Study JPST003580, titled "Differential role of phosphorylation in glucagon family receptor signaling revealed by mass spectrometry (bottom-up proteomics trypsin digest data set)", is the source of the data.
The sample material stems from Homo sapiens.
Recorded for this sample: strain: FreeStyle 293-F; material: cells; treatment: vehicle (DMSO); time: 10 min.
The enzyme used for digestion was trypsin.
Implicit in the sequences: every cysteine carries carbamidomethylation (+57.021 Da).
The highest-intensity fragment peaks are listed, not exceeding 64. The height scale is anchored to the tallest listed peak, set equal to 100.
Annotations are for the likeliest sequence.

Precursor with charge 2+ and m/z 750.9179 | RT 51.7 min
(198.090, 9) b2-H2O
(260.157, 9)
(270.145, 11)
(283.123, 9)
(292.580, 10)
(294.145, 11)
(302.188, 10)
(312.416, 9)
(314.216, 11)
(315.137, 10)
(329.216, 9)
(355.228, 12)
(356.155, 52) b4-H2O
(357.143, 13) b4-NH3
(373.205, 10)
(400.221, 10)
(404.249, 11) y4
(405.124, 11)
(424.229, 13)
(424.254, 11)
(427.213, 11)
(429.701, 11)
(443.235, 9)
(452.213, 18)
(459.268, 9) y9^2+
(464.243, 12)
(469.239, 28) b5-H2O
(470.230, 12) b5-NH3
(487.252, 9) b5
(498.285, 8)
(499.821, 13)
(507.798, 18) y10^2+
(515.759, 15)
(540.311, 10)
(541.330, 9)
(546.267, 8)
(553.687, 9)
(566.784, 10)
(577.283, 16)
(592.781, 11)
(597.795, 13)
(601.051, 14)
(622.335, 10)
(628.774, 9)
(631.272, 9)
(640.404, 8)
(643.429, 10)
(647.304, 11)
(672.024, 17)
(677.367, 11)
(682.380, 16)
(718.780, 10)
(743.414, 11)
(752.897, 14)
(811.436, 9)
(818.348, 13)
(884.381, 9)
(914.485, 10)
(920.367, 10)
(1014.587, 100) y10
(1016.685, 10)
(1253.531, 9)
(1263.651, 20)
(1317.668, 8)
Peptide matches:
* NTSALPISEIAAVSK	0.60
Precursor neutral mass: 1499.821 Da